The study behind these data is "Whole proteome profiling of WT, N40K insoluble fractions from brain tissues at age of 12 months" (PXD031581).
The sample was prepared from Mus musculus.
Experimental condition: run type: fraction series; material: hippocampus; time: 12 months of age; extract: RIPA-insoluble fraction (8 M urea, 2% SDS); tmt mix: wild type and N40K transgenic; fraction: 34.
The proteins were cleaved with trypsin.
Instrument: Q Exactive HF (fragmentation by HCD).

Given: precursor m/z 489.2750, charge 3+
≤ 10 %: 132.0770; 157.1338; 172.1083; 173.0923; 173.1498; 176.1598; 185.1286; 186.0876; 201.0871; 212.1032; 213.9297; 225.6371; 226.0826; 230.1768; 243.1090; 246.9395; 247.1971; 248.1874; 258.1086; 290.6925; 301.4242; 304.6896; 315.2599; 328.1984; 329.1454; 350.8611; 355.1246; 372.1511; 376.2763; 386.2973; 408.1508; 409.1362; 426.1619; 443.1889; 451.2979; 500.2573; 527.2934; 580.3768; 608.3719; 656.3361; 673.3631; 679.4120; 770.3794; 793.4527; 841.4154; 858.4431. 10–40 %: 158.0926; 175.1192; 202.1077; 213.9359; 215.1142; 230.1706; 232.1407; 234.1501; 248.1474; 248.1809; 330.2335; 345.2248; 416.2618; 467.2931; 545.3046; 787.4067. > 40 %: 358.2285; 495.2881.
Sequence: [TMT6plex]-QHIM[Oxidation]RHVSGR - high
PTMs: a TMT 6/10/11-plex tag on the N-terminus and oxidation on M4; Molecular formula: C58[13C]4H105N22[15N]O16S; Mass error: +6.6 ppm; Backbone bonds with an ion: 5 of 9; Neutral mass: 1464.803 Da
What each peak is: 175.1192: y1, 232.1407: y2, 858.4431: y7, 358.2285: b1, 495.2881: b2, 248.1474: b2 2+, 608.3719: b3, 304.6896: b3 2+, 158.0926: y1-NH3, 215.1142: y2-NH3, 841.4154: y7-NH3, 330.2335: a1, 467.2931: a2, 580.3768: a3, 230.1706: cleaved tag